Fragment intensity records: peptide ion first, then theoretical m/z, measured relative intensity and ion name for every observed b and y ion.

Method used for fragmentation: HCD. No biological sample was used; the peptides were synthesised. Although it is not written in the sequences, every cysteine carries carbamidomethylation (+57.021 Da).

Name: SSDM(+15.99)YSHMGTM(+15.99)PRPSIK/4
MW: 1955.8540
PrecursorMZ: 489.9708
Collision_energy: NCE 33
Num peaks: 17
147.113 100 y1
175.071 38 b2
260.197 8 y2
424.218 9 y11³⁺
444.282 8 y4
501.774 26 y9²⁺
507.583 8 y13³⁺
556.595 12 y14³⁺
567.294 44 y10²⁺
594.937 33 y15³⁺
623.948 9 y16³⁺
635.823 40 y11²⁺
679.339 45 y12²⁺
697.436 23 y6
760.871 24 y13²⁺
1002.540 11 y9
1133.581 10 y10

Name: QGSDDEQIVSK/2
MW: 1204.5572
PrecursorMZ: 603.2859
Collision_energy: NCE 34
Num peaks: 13
147.113 36 y1
186.087 13 b2
234.145 100 y2
273.119 11 b3
333.213 66 y3
446.297 21 y4
574.356 16 y5
703.398 14 y6
818.425 19 y7
933.452 12 y8
972.427 5 b9
1020.484 8 y9
1077.506 8 y10

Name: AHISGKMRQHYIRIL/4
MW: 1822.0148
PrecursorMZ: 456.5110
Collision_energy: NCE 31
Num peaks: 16
132.102 69 y1
209.103 98 b2
322.187 18 b3
382.870 14 b10³⁺
401.287 24 y3
437.224 7 b11³⁺
472.275 7 y11³⁺
501.286 81 y12³⁺
514.371 53 y4
538.980 100 y13³⁺
573.801 15 b10²⁺
584.667 23 y14³⁺
615.350 42 y9²⁺
677.434 31 y5
707.909 31 y11²⁺
751.425 64 y12²⁺

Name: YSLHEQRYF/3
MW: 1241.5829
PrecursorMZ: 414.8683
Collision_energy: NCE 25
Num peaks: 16
166.086 4 y1
251.103 2 b2
315.648 1 b5²⁺
329.150 2 y2
371.680 1 y5²⁺
440.209 97 y6²⁺
457.728 7 b7²⁺
485.251 4 y3
496.751 22 y7²⁺
501.246 1 b4
539.259 1 b8²⁺
540.267 100 y8²⁺
613.309 14 y4
742.352 26 y5
879.411 10 y6
914.448 1 b7

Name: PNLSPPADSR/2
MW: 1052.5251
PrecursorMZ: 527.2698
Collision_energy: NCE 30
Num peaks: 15
175.119 12 y1
212.103 63 b2
262.151 34 y2
321.664 13 y6²⁺
325.187 29 b3
377.178 4 y3
412.219 26 b4
448.215 2 y4
509.272 5 b5
545.268 13 y5
642.321 100 y6
729.353 50 y7
792.389 4 b8
842.437 31 y8
956.480 19 y9

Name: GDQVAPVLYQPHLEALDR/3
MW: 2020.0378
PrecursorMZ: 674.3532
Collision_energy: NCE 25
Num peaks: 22
173.056 3 b2
175.119 3 y1
301.114 18 b3
400.183 10 b4
427.230 1 y7²⁺
471.220 13 b5
474.267 2 y4
475.756 2 y8²⁺
568.273 1 b6
603.310 2 y5
621.317 6 y10²⁺
677.859 13 y11²⁺
716.394 1 y6
727.394 4 y12²⁺
775.920 100 y13²⁺
811.438 50 y14²⁺
853.453 2 y7
860.973 10 y15²⁺
950.505 21 y8
1078.564 5 y9
1241.627 5 y10
1354.711 1 y11

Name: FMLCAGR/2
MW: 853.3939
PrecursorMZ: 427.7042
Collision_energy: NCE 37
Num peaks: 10
175.119 19 y1
232.108 1 y4²⁺
232.140 8 y2
279.116 11 b2
288.650 1 y5²⁺
303.178 21 y3
392.200 1 b3
463.208 57 y4
576.292 100 y5
707.333 28 y6

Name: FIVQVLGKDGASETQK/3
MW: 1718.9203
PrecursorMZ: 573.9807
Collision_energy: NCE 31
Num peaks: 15
147.113 39 y1
261.160 49 b2
376.219 5 y3
510.751 20 y10²⁺
567.293 34 y11²⁺
616.828 32 y12²⁺
663.331 10 y6
672.862 15 b13²⁺
680.857 34 y13²⁺
730.391 100 y14²⁺
786.933 9 y15²⁺
835.379 15 y8
1020.496 19 y10
1133.580 9 y11
1232.648 6 y12

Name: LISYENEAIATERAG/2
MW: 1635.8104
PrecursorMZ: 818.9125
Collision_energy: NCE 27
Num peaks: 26
227.175 49 b2
303.178 12 y3
314.207 24 b3
432.220 16 y4
477.271 2 b4
533.268 42 y5
580.781 2 y11²⁺
604.305 100 y6
606.313 8 b5
662.312 3 y12²⁺
705.828 6 y13²⁺
717.389 49 y7
745.878 1 b13²⁺
762.370 4 y14²⁺
781.396 1 b14²⁺
788.426 63 y8
849.399 5 b7
917.469 25 y9
920.436 8 b8
1031.512 60 y10
1033.520 4 b9
1104.557 1 b10
1160.554 48 y11
1323.618 27 y12
1410.650 96 y13
1523.734 2 y14

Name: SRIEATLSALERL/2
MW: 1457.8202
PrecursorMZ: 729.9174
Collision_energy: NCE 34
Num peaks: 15
132.102 100 y1
244.140 57 b2
288.203 59 y2
486.267 75 b4
658.352 45 b6
664.370 89 b12²⁺
688.399 35 y6
801.483 38 y7
902.531 47 y8
929.505 74 b9
973.568 86 y9
1042.589 72 b10
1102.610 85 y10
1171.632 57 b11
1215.694 58 y11